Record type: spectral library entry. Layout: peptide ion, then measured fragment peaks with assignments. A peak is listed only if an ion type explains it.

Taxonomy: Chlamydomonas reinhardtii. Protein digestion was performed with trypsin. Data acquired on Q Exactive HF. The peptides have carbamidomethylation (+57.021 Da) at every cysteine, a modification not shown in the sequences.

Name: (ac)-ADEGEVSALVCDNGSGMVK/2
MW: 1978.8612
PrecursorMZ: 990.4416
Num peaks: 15
129.102 1 y1-H2O
147.113 3 y1
229.083 6 b2
245.077 14 int(DE)
302.097 9 int(DEG)
316.115 5 int(EGE)
358.124 27 b3
415.145 33 b4
544.189 58 b5
643.256 17 b6
692.329 24 y7
967.394 100 y9
1066.468 87 y10
1179.555 42 y11
1337.613 88 y13
Probability: 0.99

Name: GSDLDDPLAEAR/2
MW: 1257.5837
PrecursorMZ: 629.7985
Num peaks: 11
175.119 9 y1
201.123 5 int(DL-CO)
229.118 5 int(DL)
246.156 3 y2
260.087 5 b3
434.714 2 y8-H2O^2+
446.234 4 y4
559.319 3 y5
656.372 100 y6
771.396 31 y7
886.429 44 y8
Probability: 0.99